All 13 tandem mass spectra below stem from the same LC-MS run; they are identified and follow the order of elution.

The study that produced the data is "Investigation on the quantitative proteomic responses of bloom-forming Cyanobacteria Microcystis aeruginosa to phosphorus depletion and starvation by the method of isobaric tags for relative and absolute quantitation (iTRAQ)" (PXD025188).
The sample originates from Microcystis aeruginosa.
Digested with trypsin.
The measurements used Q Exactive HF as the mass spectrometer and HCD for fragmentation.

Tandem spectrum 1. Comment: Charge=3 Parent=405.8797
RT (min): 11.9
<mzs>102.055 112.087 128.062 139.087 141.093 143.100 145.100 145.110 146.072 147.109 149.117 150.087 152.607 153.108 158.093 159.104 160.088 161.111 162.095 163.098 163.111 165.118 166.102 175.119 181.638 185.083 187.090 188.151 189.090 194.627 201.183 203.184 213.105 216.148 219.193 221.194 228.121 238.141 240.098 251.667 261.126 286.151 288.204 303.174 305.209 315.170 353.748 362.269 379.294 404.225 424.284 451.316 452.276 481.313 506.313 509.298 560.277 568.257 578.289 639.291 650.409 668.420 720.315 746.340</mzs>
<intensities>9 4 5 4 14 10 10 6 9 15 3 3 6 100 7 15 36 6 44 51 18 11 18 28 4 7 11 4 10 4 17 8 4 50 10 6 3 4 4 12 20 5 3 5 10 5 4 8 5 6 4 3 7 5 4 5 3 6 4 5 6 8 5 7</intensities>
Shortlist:
1) [iTRAQ8plex]-FGESSTQR (strong, 90%)
Calculated mass: 1214.6198 Da | Error: -2.1 ppm | Intensity explained: 15%
Annotated peaks:
y1 175.119
y2 303.174
y3 404.225
y5 578.289
b1 452.276
b2 509.298
y1-NH3 158.093
y2-NH3 286.151
y5-H2O 560.277
y7-H2O 746.340
a1 424.284
a2 481.313
imm(E) 102.055
imm(R-NH3) 112.087
whole tag 305.209

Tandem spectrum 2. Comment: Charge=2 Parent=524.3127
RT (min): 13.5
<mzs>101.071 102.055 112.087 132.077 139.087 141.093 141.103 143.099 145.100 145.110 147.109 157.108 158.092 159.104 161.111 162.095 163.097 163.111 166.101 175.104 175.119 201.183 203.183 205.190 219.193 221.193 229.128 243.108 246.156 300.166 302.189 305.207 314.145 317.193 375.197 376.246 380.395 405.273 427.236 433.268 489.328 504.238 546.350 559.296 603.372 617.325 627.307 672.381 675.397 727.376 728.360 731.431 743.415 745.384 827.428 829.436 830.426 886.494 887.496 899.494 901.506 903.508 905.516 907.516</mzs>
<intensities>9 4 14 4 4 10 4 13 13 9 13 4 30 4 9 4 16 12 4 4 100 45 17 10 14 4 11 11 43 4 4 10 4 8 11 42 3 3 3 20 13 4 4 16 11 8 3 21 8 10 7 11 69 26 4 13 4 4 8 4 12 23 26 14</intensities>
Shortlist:
1) [iTRAQ8plex]-ALNQAAR (very strong, 98%)
Calculated mass: 1046.6139 Da | Error: -3.0 ppm | Intensity explained: 39%
Annotated peaks:
y1 175.119
y2 246.156
y3 317.193
y5 559.296
y6 672.381
b1 376.246
b2 489.328
b3 603.372
b4 731.431
y1-H2O 157.108
y1-NH3 158.092
y2-NH3 229.128
y3-NH3 300.166
internal NQA 314.145
imm(Q) 101.071
imm(R-NH3) 112.087

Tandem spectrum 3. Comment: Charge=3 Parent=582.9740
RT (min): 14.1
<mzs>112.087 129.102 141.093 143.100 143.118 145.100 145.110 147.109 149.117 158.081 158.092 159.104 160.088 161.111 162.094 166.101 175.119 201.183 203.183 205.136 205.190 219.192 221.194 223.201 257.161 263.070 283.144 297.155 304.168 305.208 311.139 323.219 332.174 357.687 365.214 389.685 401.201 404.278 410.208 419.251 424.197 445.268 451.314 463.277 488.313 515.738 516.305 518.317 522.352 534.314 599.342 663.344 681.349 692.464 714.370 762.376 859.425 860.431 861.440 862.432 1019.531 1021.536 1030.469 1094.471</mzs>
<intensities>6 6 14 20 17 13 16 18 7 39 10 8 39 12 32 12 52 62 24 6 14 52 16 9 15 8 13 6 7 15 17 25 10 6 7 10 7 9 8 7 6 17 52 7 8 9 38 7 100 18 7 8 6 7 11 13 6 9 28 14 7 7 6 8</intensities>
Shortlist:
1) [iTRAQ8plex]-TGAM[Oxidation]DSGDGIAK[iTRAQ8plex] (very strong, 99%)
Calculated mass: 1745.9079 Da | Error: -4.4 ppm | Intensity explained: 25%
Annotated peaks:
y1 451.314
y2 522.352
b2 463.277
b3 534.314
b4 681.349
b2-H2O 445.268
b3-H2O 516.305
b4-H2O 663.344
b9-H2O 1094.471
whole tag 305.208

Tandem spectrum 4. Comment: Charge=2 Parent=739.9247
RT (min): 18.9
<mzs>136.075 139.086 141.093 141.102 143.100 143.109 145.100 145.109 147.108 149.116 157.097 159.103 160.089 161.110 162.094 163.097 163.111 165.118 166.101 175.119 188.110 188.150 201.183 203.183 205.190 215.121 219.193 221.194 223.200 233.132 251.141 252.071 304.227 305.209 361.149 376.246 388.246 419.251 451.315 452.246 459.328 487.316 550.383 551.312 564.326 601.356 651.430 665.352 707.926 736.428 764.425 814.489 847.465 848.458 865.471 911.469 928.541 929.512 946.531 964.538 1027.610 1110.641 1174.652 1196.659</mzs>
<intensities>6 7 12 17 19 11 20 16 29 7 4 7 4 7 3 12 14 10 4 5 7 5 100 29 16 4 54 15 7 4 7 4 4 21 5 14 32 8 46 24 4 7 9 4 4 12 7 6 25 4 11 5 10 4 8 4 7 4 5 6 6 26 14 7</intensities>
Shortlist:
1) [iTRAQ8plex]-M[Oxidation]VNYTVK[iTRAQ8plex] (very strong, 99%)
Calculated mass: 1477.8424 Da | Error: -5.1 ppm | Intensity explained: 26%
Annotated peaks:
y1 451.315
y2 550.383
y3 651.430
y4 814.489
y5 928.541
y6 1027.610
b1 452.246
b2 551.312
b3 665.352
b2-CH4SO 487.316
b3-CH4SO 601.356
b4-CH4SO 764.425
b5-CH4SO 865.471
b6-CH4SO 964.538
precursor-CH4SO^2+ 707.926
imm(Y) 136.075
whole tag 305.209

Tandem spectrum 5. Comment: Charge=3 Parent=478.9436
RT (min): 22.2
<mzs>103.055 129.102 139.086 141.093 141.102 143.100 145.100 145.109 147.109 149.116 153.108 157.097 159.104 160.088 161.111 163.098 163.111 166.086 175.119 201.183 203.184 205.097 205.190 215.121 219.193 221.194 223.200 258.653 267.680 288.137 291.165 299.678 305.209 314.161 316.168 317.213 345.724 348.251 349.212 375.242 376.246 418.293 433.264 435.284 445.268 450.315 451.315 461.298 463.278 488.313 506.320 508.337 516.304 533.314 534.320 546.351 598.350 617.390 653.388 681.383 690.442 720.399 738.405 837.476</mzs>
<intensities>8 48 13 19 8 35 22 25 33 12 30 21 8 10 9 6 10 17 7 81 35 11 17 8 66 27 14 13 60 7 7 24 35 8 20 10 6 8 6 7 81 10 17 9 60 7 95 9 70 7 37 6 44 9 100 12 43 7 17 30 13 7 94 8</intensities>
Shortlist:
1) [iTRAQ8plex]-ASAFGVM[Oxidation]K[iTRAQ8plex] (very strong, 99%)
Calculated mass: 1433.8162 Da | Error: -5.0 ppm | Intensity explained: 58%
Annotated peaks:
y1 451.315
y2 598.350
y2^2+ 299.678
y3^2+ 349.212
b1 376.246
b2 463.278
b3 534.320
b4 681.383
b5 738.405
b6 837.476
y2-CH4SO^2+ 267.680
y2-NH3^2+ 291.165
y3-CH4SO^2+ 317.213
y4-CH4SO 690.442
b2-H2O 445.268
b3-H2O 516.304
b5-H2O 720.399
a1 348.251
a2 435.284
a3 506.320
a4 653.388
internal GV-CO 129.102
internal GV 157.097
internal FG 205.097
whole tag 305.209

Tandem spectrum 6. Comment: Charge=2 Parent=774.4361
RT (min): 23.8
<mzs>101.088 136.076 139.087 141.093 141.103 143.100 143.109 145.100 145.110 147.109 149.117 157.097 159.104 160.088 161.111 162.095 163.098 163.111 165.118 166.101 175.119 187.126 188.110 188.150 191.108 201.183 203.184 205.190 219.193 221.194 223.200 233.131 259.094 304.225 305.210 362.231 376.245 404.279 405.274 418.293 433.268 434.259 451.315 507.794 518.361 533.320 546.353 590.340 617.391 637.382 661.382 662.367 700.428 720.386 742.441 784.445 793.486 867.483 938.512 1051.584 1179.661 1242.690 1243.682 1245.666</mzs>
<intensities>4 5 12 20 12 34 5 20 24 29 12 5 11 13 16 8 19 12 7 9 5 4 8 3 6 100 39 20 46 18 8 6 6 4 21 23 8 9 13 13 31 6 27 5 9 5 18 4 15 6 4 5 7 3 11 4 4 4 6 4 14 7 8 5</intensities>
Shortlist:
1) [iTRAQ8plex]-GAIAM[Oxidation]FGEK[iTRAQ8plex] (very strong, 99%)
Calculated mass: 1546.8639 Da | Error: -4.0 ppm | Intensity explained: 22%
Annotated peaks:
y1 451.315
y3 637.382
y4 784.445
b1 362.231
b2 433.268
b3 546.353
b4 617.391
y5-CH4SO 867.483
b5-CH4SO 700.428
a2 405.274
a3 518.361
precursor-CH4SO^2+ 742.441
whole tag 305.210

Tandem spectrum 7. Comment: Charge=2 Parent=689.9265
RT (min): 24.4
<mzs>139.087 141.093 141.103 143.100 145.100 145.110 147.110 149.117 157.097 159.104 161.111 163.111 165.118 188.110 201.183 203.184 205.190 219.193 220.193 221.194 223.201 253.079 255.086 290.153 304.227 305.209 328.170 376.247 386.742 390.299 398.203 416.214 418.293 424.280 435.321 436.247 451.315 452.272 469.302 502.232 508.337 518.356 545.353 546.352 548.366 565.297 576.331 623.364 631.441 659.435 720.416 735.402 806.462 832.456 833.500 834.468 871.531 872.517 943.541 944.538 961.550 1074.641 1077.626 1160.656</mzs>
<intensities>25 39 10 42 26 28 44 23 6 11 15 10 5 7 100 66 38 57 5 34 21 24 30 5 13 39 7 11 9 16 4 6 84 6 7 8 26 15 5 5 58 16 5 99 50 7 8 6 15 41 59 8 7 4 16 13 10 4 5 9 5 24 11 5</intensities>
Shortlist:
1) [iTRAQ8plex]-LQLPDGK[iTRAQ8plex] (very strong, 99%)
Calculated mass: 1377.8441 Da | Error: -4.1 ppm | Intensity explained: 35%
Annotated peaks:
y1 451.315
y2 508.337
y3 623.364
y4 720.416
y5 833.500
y6 961.550
b1 418.293
b2 546.352
b3 659.435
y6-H2O 943.541
y6-NH3 944.538
a1 390.299
a2 518.356
a3 631.441
whole tag 305.209

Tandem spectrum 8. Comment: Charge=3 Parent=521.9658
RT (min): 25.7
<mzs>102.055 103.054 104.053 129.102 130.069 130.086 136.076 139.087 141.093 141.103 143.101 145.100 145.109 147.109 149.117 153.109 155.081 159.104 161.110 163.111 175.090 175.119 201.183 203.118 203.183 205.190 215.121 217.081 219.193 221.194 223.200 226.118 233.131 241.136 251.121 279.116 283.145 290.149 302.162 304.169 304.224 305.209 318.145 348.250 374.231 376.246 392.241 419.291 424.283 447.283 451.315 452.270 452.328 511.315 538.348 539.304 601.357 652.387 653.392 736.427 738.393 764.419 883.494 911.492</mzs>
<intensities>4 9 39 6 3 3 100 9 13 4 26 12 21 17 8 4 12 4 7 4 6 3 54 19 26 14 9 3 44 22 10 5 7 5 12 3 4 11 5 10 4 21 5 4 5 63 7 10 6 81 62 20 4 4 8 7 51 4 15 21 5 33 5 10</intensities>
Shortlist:
1) [iTRAQ8plex]-AAPGYFMAK[iTRAQ8plex] (very strong, 98%)
Calculated mass: 1562.8740 Da | Error: +1.0 ppm | Intensity explained: 53%
Annotated peaks:
y1 451.315
y3 653.392
b1 376.246
b2 447.283
b4 601.357
b5 764.419
b6 911.492
a1 348.250
a2 419.291
a5 736.427
a6 883.494
internal PG 155.081
internal APG 226.118
internal FM-CO 251.121
internal FM 279.116
internal PGY 318.145
imm(M) 104.053
imm(Y) 136.076
whole tag 305.209

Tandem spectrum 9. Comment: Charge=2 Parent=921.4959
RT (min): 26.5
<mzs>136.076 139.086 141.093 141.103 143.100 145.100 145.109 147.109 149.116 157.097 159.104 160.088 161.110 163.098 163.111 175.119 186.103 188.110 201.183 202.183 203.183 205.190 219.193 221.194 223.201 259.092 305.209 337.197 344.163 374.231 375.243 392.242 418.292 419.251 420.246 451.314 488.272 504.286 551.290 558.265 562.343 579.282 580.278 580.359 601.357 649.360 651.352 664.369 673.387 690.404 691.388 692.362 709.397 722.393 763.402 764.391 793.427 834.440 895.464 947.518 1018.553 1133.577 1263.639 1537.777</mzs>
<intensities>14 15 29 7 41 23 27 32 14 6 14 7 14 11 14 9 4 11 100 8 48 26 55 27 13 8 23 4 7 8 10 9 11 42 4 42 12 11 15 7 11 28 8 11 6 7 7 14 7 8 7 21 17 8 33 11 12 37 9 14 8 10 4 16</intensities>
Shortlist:
1) [iTRAQ8plex]-NC[Carbamidomethyl]IAALADEEK[iTRAQ8plex] (very strong, 99%)
Calculated mass: 1840.9814 Da | Error: -2.3 ppm | Intensity explained: 31%
Annotated peaks:
y1 451.314
y2 580.359
y3 709.397
y5 895.464
b1 419.251
b2 579.282
b3 692.362
b4 763.402
b5 834.440
b6 947.518
b7 1018.553
b8 1133.577
y2-H2O 562.343
y3-H2O 691.388
a2 551.290
a3 664.369
whole tag 305.209

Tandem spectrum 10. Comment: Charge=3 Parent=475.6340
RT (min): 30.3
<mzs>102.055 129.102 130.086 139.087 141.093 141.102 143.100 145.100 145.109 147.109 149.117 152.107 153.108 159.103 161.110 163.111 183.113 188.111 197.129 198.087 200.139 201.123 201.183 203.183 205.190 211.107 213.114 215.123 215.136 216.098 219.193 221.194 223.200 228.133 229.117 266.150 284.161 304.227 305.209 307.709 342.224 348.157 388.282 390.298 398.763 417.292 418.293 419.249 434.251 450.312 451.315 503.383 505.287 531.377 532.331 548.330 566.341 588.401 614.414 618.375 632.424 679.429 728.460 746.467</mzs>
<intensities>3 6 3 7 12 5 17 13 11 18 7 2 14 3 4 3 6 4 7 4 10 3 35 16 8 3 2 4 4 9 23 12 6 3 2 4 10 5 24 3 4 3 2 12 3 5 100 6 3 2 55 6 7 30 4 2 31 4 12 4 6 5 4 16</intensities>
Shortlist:
1) [iTRAQ8plex]-LLTNLDK[iTRAQ8plex] (very strong, 99%)
Calculated mass: 1423.8860 Da | Error: -4.1 ppm | Intensity explained: 52%
Annotated peaks:
y1 451.315
y2 566.341
y3 679.429
b1 418.293
b2 531.377
b3 632.424
b4 746.467
y2-H2O 548.330
b3-H2O 614.414
b4-H2O 728.460
a1 390.298
a2 503.383
internal LT-H2O 197.129
internal TN-H2O 198.087
internal NL-CO 200.139
internal LD-CO 201.123
internal LT 215.136
internal TN 216.098
internal NL 228.133
internal LD 229.117
whole tag 305.209

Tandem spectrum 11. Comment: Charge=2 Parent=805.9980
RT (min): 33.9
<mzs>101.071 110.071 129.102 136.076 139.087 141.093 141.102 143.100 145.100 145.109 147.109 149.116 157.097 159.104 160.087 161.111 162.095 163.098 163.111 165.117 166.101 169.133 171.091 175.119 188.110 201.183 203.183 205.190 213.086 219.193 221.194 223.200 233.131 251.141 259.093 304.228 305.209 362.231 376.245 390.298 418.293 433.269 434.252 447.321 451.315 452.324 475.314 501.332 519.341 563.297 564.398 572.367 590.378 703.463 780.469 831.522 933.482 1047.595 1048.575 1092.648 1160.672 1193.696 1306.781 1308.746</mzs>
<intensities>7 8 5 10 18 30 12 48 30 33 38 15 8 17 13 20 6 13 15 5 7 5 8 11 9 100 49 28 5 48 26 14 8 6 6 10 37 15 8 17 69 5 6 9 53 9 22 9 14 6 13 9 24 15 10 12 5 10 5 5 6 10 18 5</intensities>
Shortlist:
1) [iTRAQ8plex]-ITALQSELK[iTRAQ8plex] (very strong, 99%)
Calculated mass: 1609.9864 Da | Error: -3.1 ppm | Intensity explained: 29%
Annotated peaks:
y1 451.315
y2 564.398
y4 780.469
y7 1092.648
y8 1193.696
b1 418.293
b2 519.341
b3 590.378
b4 703.463
b5 831.522
b7 1047.595
b8 1160.672
b2-H2O 501.332
b3-H2O 572.367
a1 390.298
imm(Q) 101.071
whole tag 305.209

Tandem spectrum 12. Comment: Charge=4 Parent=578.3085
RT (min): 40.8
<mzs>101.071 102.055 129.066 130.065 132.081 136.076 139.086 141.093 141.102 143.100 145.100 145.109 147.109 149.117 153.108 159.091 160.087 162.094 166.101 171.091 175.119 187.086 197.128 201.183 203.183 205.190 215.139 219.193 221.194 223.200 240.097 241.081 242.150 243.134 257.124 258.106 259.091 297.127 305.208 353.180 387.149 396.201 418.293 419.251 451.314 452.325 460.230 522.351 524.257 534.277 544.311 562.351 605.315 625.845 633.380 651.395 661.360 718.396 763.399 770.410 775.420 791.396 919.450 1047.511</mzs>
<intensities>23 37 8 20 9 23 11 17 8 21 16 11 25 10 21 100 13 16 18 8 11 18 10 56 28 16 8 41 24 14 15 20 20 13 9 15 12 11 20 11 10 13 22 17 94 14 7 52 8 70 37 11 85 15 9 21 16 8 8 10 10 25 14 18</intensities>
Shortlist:
1) [iTRAQ8plex]-NDAWQQLQEELEAK[iTRAQ8plex] (very strong, 99%)
Calculated mass: 2309.2113 Da | Error: -2.8 ppm | Intensity explained: 44%
Annotated peaks:
y1 451.314
y2 522.351
y3 651.395
b1 419.251
b2 534.277
b3 605.315
b4 791.396
b5 919.450
b6 1047.511
y3-H2O 633.380
a4 763.399
internal QEE 387.149
imm(Q) 101.071
imm(E) 102.055
imm(W) 159.091
whole tag 305.208

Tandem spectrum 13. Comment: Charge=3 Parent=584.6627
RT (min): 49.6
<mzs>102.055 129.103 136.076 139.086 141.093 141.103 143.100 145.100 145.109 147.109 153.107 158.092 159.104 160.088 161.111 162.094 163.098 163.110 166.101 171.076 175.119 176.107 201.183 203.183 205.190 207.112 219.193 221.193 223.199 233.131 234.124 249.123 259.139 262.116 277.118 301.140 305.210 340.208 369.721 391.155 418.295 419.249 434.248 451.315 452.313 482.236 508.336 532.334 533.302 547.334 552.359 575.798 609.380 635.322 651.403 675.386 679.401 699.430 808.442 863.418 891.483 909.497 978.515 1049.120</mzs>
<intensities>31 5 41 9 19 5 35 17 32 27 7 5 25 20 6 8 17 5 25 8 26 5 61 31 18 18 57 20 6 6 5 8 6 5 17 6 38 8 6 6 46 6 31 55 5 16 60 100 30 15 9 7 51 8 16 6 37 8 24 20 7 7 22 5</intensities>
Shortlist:
1) [iTRAQ8plex]-LNFETSFTGK[iTRAQ8plex] (very strong, 99%)
Calculated mass: 1750.9715 Da | Error: -3.0 ppm | Intensity explained: 39%
Annotated peaks:
y1 451.315
y2 508.336
y3 609.380
b1 418.295
b2 532.334
b3 679.401
b4 808.442
b5 909.497
y4-H2O^2+ 369.721
b5-H2O 891.483
b6-H2O 978.515
a3 651.403
internal NFE 391.155
imm(E) 102.055
whole tag 305.210